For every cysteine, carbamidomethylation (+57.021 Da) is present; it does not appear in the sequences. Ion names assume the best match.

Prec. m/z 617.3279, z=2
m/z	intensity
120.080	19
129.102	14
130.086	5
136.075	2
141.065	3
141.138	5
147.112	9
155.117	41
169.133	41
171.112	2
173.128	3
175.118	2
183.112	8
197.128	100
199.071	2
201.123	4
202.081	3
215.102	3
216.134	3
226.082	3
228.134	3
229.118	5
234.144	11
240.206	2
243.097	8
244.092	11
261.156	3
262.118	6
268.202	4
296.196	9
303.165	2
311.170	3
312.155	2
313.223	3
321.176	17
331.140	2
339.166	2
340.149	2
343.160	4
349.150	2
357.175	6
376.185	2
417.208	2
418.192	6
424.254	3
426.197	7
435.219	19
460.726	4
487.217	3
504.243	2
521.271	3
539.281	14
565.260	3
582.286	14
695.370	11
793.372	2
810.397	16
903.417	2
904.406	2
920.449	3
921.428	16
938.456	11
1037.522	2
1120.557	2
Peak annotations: y1 147.112; y2 234.144; y3 321.176; y4 435.219; y5 582.286; y6 695.370; y7 810.397; y8 938.456; y9 1037.522; b2 197.128; b3 296.196; b4 424.254; b5 539.281; y1-H2O 129.102; y1-NH3 130.086; y2-H2O 216.134; y3-H2O 303.165; y4-H2O 417.208; y4-NH3 418.192; y5-NH3 565.260; y7-NH3 793.372; y8-H2O 920.449; y8-NH3 921.428; y8-H2O²⁺ 460.726; b5-H2O 521.271; a2 169.133; a3 268.202; internal DL-CO 201.123; internal NS 202.081; internal VQ 228.134; internal DL 229.118; internal QD 244.092; internal FN 262.118; internal FNS-H2O 331.140; internal VQD 343.160; internal FNS 349.150; internal QDL 357.175; internal DLF 376.185; internal QDLF 504.243; F immonium 120.080
Match: (+26.02)-LGVQDLFNSSK, probability 0.85; else another sequence or form, probability 0.15
Modified residues: an acetaldehyde adduct on the N-terminus | Monoisotopic mass: 1232.6401 Da | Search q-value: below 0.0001

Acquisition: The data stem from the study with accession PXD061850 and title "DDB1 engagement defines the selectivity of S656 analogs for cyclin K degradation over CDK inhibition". Organism: Homo sapiens. OCI-AML5 cells treated with DMSO or 8 µM S656 for 5 h, lysed in Triton X-100 buffer, trypsin digested; Q Exactive HF with FAIMS stepping six compensation voltages, m/z 540-661 window; PEAKS X Pro and DEP analysis. Conditions of this sample: strain: OCI-AML5; material: cells. Digest: trypsin. These are HCD spectra acquired on Q Exactive HF.